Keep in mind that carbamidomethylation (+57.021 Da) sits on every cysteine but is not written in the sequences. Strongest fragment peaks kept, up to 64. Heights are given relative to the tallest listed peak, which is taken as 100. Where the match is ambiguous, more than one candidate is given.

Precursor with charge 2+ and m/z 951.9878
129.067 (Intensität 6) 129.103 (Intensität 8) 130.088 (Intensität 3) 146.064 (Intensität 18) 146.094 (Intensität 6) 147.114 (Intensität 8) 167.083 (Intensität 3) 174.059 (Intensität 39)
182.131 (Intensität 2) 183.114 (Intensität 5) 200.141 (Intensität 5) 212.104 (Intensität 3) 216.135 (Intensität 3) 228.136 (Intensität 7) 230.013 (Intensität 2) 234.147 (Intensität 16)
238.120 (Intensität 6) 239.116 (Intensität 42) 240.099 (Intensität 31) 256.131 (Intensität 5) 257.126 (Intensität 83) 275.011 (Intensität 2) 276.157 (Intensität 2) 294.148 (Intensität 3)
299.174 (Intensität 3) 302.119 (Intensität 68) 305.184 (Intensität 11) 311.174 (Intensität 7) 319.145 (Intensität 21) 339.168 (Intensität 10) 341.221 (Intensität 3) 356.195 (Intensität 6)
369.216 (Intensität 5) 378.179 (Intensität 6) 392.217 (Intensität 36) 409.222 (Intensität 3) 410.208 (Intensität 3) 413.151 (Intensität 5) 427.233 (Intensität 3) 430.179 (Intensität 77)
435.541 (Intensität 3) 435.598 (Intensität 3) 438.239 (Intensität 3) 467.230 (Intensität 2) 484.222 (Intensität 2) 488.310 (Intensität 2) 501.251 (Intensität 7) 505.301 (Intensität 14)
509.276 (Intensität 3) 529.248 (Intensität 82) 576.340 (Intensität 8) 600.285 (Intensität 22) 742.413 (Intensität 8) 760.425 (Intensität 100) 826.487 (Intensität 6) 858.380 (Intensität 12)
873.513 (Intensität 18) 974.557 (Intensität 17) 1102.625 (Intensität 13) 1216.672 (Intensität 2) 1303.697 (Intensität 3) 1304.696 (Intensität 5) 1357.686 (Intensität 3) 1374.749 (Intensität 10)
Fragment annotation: 129.067 (GA internal) | 129.103 (y1-H2O) | 130.088 (y1-NH3) | 146.064 (a1) | 147.114 (y1) | 174.059 (b1) | 200.141 (QV-CO internal) | 216.135 (y2-H2O) | 228.136 (QV internal) | 234.147 (y2) | 238.120 (PSA-H2O internal) | 256.131 (PSA internal) | 257.126 (QQ internal) | 299.174 (QVA internal) | 302.119 (b2) | 305.184 (y3) | 356.195 (QQV internal) | 369.216 (LPSA internal) | 392.217 (y4) | 413.151 (b3-NH3) | 427.233 (QQVA internal) | 430.179 (b3) | 501.251 (a4) | 505.301 (y5) | 529.248 (b4) | 576.340 (y6) | 600.285 (b5) | 742.413 (y8-H2O) | 760.425 (y8) | 858.380 (b8) | 873.513 (y9) | 974.557 (y10) | 1102.625 (y12) | 1216.672 (y13) | 1303.697 (y14)
First choice: [Acetyl]-MQQVASNGATLPSALSASK
Match probability: 99%
Modified residues: acetylation on the N-terminus; Elemental formula: C79H135N23O29S; Calculated monoisotopic mass: 1901.9517 Da; Precursor mass error: +4.9 ppm; Bond coverage: 17 of 18; Organism: Homo sapiens; Measured neutral mass: 1901.961 Da; Residues the ladder does not order: P12-S13

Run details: The sample was sourced from Homo sapiens. Precursor fragmentation: HCD.